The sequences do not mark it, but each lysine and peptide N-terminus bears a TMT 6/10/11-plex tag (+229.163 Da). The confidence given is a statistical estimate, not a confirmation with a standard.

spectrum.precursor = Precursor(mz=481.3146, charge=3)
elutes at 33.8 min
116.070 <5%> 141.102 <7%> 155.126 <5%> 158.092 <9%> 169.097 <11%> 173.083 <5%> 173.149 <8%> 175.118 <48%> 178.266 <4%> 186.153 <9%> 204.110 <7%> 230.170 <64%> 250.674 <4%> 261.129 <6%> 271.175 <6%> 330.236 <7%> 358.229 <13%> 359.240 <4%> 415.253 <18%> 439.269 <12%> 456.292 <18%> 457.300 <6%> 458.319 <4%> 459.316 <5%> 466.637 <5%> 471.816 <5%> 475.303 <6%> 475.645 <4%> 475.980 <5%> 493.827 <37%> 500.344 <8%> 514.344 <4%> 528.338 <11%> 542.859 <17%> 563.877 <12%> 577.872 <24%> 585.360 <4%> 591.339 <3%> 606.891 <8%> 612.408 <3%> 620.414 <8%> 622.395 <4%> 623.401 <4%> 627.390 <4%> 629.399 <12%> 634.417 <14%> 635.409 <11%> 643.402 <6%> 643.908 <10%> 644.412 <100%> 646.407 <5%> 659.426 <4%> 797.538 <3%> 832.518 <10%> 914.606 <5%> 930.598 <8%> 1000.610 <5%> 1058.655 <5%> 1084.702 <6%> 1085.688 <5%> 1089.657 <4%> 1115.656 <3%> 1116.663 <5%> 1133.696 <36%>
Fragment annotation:
ion	m/z
y1 +R	175.12
y4 +APL	456.29
y8	1084.70
y8++	542.86
b1 +Q	358.23
b5++	493.83
b7++ +AP	577.87
b8++ +L	634.42
y1-NH3	158.09
y2-NH3	271.18
y4-NH3	439.27
a1	330.24
precursor-H2O+++	475.30
precursor-NH3+++	475.65
tag ion	230.17
precursor-NH3+++ iso1	475.98
Peptide: QKLASAPLR (75%)
Observed mass: 1440.922 Da

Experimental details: The study's record names Homo sapiens and Rattus norvegicus. Digestion was done with Arg-C. Instrument: Orbitrap Fusion Lumos, HCD.